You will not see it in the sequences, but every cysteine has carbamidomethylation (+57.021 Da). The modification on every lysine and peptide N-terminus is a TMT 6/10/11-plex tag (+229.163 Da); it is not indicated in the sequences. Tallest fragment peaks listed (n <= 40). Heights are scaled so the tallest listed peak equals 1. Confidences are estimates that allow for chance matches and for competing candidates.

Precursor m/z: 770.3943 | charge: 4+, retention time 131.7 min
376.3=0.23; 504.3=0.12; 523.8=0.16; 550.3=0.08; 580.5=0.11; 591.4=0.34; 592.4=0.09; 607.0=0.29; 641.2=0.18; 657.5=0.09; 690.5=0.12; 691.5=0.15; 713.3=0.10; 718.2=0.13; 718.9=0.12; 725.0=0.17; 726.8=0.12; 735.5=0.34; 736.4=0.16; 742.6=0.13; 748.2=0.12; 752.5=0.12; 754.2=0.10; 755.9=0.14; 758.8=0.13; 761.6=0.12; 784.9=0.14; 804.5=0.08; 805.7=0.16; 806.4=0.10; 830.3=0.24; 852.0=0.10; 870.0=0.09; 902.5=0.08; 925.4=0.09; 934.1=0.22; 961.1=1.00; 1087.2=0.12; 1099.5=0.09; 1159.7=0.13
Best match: ELIQEEQIQEVECSVESEVSQK (confidence 99%)
Mods: only the fixed ones; Precursor error: +0.0 ppm; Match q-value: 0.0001; Precursor neutral mass: 3077.548 Da
Matched peaks: 376.3 y1 +K | 504.3 y2 +Q | 591.4 y3 +S | 690.5 y4 +V | 691.5 y10++ | 755.9 y11++ +E | 805.7 y12++ +V | 870.0 y13++ +E | 934.1 y14++ +Q | 713.3 b4 | 1099.5 b7 +EEQ | 735.5 b10++ +IQE | 784.9 b11++ +V | 1087.2 b16++ | 592.4 y3 13C

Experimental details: Organism: Homo sapiens. The sample: fraction: 5. The digesting enzyme was trypsin. Run on Orbitrap Fusion Lumos, fragmented with CID. The fragment scans are low resolution (about ±0.5 m/z).